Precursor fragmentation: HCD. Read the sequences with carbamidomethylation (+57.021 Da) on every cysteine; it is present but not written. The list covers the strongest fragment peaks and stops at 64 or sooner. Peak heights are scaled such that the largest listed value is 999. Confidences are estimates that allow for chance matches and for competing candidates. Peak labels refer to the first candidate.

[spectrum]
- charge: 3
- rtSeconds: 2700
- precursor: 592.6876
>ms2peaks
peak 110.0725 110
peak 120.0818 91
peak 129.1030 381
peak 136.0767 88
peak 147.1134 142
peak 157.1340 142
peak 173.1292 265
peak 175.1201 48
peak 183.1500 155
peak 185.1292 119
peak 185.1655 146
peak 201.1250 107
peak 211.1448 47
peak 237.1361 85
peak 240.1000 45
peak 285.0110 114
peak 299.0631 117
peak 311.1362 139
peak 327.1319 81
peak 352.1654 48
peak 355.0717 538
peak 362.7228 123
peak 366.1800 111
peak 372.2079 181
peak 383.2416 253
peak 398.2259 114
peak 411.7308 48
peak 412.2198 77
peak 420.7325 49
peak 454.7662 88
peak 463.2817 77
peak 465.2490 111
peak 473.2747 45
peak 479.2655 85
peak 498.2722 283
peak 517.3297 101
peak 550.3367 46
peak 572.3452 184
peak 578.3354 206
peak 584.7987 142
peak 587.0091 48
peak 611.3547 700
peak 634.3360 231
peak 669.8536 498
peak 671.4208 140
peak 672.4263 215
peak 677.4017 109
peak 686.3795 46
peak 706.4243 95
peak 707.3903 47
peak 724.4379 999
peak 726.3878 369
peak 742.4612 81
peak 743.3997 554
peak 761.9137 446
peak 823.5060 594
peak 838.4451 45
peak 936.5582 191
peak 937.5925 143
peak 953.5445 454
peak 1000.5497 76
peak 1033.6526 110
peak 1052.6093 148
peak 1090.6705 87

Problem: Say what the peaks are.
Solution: 724.4379 [y6], 611.3547 [y5], 823.5060 [y7], 743.3997 [b8], 953.5445 [b10], 129.1030 [y1-H2O], 726.3878 [b8-NH3], 498.2722 [y4], 173.1292 [internal TV-CO], 383.2416 [y3], 572.3452 [b6], 372.2079 [b8++], 183.1500 [internal PL-CO], 1052.6093 [b11], 147.1134 [y1], 362.7228 [y6++], 465.2490 [internal LDHV], 366.1800 [internal LDH], 1033.6526 [y9], 110.0725 [imm H], 201.1250 [internal TV], 517.3297 [y9++], 706.4243 [y6-H2O], 1090.6705 [y10], 237.1361 [b5++], 479.2655 [internal ILDH], 412.2198 [b9-NH3++], 420.7325 [b9++], 411.7308 [b9-H2O++], 587.0091 [precursor-NH3+++], 352.1654 [internal DHV], 211.1448 [internal PL], 686.3795 [b7], 473.2747 [b5]

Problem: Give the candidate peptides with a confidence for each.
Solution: KTVSGVNGPLVILDHVK
Match confidence: 99%